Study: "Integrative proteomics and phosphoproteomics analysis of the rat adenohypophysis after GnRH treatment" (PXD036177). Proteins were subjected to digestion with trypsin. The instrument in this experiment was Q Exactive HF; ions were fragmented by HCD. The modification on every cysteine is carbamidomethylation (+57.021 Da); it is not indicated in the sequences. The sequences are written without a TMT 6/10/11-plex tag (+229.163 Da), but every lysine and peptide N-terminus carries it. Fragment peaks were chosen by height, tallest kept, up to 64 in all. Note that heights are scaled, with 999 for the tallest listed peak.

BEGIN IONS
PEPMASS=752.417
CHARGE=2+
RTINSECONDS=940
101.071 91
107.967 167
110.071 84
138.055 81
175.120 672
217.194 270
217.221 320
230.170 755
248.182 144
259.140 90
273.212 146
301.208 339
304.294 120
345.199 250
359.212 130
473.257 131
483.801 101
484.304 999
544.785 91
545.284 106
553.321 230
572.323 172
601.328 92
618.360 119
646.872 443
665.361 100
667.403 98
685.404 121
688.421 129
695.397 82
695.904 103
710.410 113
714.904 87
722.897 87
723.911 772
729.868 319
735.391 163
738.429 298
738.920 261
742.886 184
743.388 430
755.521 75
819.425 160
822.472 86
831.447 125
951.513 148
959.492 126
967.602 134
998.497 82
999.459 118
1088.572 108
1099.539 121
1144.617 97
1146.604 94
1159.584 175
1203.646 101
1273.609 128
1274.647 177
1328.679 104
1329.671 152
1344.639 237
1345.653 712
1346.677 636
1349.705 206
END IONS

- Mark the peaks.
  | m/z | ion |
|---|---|
| 175.120 | y1+ |
| 553.321 | y4+ |
| 819.425 | y6+ |
| 345.199 | b1+ |
| 473.257 | b2+ |
| 572.323 | b3+ |
| 685.404 | b4+ |
| 822.472 | b5+ |
| 951.513 | b6+ |
| 1088.572 | b7+ |
| 544.785 | b7++ |
| 601.328 | b8++ |
| 665.361 | b9++ |
| 667.403 | b4-H2O+ |
| 101.071 | Q immonium |
| 110.071 | H immonium |
| 230.170 | cleaved tag |
| 545.284 | b7++ isotope |

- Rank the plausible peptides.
  DQVLHEHIQR - firm

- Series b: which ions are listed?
  b1, b2, b3, b4, b5, b6, b7, b8 and b9.

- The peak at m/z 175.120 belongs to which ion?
  The peak at m/z 175.120 is the ion y1+, which here means the last residue (R), charge 1+.

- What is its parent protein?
  GTPase activating protein and VPS9 domains 1 (Gapvd1, A0A8I5Y674), residues 1320 to 1329.